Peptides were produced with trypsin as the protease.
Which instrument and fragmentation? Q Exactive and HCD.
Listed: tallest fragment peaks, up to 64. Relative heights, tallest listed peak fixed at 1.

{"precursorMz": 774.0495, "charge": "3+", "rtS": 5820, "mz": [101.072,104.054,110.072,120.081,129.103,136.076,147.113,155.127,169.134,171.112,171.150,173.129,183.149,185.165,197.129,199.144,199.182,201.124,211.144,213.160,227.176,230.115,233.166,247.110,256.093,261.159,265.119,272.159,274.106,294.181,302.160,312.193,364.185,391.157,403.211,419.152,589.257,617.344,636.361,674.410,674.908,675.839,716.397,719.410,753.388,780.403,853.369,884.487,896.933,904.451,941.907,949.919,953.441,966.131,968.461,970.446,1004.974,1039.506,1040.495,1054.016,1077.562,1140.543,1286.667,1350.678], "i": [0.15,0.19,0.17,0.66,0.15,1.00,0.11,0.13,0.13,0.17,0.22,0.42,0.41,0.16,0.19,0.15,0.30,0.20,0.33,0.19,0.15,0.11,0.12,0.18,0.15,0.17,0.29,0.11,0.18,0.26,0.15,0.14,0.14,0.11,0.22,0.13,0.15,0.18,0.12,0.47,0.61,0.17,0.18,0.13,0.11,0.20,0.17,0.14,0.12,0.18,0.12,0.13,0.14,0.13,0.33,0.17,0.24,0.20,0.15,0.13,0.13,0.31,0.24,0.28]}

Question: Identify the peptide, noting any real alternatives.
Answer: DGTYAVTYVPLTAGMYTLTM(+15.99)K(+8.01)
Match confidence: high

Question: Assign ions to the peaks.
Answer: 155.127: y1; 302.160: y2; 403.211: y3; 617.344: y5; 780.403: y6; 968.461: y8; 1039.506: y9; 1140.543: y10; 1350.678: y12; 675.839: y12++; 274.106: b3; 970.446: b9; 256.093: b3-H2O; 419.152: b4-H2O; 589.257: b6-H2O; 853.369: b8-H2O; 230.115: internal TAG; 272.159: internal AVT; 294.181: internal PLT-H2O; 312.193: internal PLT; 364.185: internal VTY; 104.054: M immonium; 136.076: Y immonium

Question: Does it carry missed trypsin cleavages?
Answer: Zero.

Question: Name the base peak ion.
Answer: m/z 136.076 is due to Y immonium, that is, the immonium ion of tyrosine.